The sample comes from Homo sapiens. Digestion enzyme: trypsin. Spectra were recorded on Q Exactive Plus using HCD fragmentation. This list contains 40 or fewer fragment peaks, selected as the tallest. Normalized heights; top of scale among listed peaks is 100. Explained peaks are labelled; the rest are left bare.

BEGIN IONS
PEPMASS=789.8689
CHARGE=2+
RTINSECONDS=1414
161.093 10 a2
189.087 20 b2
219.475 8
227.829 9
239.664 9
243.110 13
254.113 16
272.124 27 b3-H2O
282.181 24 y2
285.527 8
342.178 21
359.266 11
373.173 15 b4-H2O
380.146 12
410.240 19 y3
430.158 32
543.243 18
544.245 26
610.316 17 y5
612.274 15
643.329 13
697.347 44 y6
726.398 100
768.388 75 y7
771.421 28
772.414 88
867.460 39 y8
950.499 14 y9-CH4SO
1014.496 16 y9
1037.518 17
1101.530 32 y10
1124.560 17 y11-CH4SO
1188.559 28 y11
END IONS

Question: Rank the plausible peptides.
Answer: TSTTSSM[+15.9949]VASAEQPR[+10.0083]
P(correct): 99%
Runners-up: none close

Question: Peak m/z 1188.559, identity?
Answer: The peak at m/z 1188.559 is y11: the last 11 residues (SSMVASAEQPR), charge 1+.

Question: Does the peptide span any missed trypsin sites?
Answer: Missed cleavages: none.

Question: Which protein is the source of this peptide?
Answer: Protein phosphatase inhibitor 2 family member B (PPP1R2B, Q6NXS1), residues 19 to 33; it is shared, with other genes numbering 1.